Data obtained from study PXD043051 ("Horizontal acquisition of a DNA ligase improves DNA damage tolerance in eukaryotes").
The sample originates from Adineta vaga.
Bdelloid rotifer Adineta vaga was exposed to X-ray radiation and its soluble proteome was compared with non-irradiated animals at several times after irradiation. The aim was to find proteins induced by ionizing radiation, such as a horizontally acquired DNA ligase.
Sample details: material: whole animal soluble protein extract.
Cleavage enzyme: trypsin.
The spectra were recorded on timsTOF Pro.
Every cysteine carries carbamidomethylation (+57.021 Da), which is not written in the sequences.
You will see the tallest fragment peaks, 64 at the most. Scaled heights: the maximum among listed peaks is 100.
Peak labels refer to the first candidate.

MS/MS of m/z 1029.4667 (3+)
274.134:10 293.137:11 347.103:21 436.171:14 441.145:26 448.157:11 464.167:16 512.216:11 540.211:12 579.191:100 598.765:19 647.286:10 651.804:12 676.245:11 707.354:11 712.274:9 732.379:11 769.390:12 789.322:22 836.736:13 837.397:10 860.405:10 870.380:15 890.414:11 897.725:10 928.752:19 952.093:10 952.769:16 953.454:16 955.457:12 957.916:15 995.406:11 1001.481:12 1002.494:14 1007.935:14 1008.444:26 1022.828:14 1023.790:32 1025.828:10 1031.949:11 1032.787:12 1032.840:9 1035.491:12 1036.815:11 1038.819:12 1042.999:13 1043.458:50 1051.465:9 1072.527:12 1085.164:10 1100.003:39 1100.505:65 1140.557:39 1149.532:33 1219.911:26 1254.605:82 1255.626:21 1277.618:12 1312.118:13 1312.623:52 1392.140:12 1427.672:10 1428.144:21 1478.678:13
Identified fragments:
mz,ion
1007.935,y16(2+)
1043.458,y17(2+) +A
1100.003,y18(2+) +L
1149.532,y19(2+) +V
1254.605,y21(2+) +PL
1312.118,y22(2+) +D
1392.140,y23(2+) +C
1427.672,y24(2+) +A
464.167,b4
579.191,b5 +D
676.245,b6 +P
789.322,b7 +L
1001.481,b9 +VL
1072.527,b10 +A
870.380,b8-18
436.171,a4
1023.790,prec-17(3+)
347.103,internal ACD
1008.444,y16(2+) iso1
1100.505,y18(2+) iso1
Likeliest peptide: MTACDPLVLASINEETFHNFSCYNPR
Certainty: strong
Competing matches: none in contention
Modified residues: only the fixed ones
Elemental formula: C133H200N36O43S3
Precursor error: +1.6 ppm
Share of listed intensity explained: 48%
Backbone bonds with an ion: 9 of 25